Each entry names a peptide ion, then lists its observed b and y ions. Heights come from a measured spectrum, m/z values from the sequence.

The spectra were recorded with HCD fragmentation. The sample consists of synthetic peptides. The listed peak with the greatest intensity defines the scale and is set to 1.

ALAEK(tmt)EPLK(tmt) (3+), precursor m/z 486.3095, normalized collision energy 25
- 185.128 (0.30) <b2>,
- 245.184 (0.02) <y2²⁺>,
- 256.166 (0.09) <b3>,
- 293.710 (0.44) <y3²⁺>,
- 358.231 (0.03) <y4²⁺>,
- 371.737 (0.10) <b5²⁺>,
- 376.276 (0.44) <y1>,
- 385.208 (0.04) <b4>,
- 436.258 (0.12) <b6²⁺>,
- 484.784 (0.04) <b7²⁺>,
- 489.360 (0.14) <y2>,
- 536.860 (0.25) <y5²⁺>,
- 541.326 (0.03) <b8²⁺>,
- 586.413 (1.00) <y3>,
- 601.381 (0.24) <y6²⁺>,
- 636.900 (0.49) <y7²⁺>,
- 715.455 (0.14) <y4>,
- 742.466 (0.05) <b5>,
- 871.509 (0.20) <b6>

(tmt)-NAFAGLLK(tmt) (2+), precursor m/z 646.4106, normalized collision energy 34
- 344.213 (0.82) <b1>,
- 376.276 (1.00) <y1>,
- 415.250 (0.88) <b2>,
- 489.360 (0.56) <y2>,
- 562.319 (0.81) <b3>,
- 602.444 (0.21) <y3>,
- 633.356 (0.64) <b4>,
- 659.465 (0.87) <y4>,
- 690.377 (0.34) <b5>,
- 730.502 (0.76) <y5>,
- 803.461 (0.54) <b6>,
- 877.571 (0.56) <y6>,
- 916.545 (0.37) <b7>,
- 948.608 (0.41) <y7>

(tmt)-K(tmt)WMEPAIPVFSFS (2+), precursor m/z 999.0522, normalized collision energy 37
- 253.118 (0.11) <y2>,
- 340.150 (0.01) <y3>,
- 487.219 (0.02) <y4>,
- 587.428 (0.14) <b1>,
- 601.344 (1.00) <b6²⁺>,
- 657.886 (0.44) <b7²⁺>,
- 683.340 (0.03) <y6>,
- 706.412 (0.05) <b8²⁺>,
- 755.946 (0.03) <b9²⁺>,
- 773.507 (0.07) <b2>,
- 904.548 (0.08) <b3>,
- 1033.590 (0.22) <b4>,
- 1130.643 (0.05) <b5>,
- 1201.680 (0.22) <b6>,
- 1314.764 (0.11) <b7>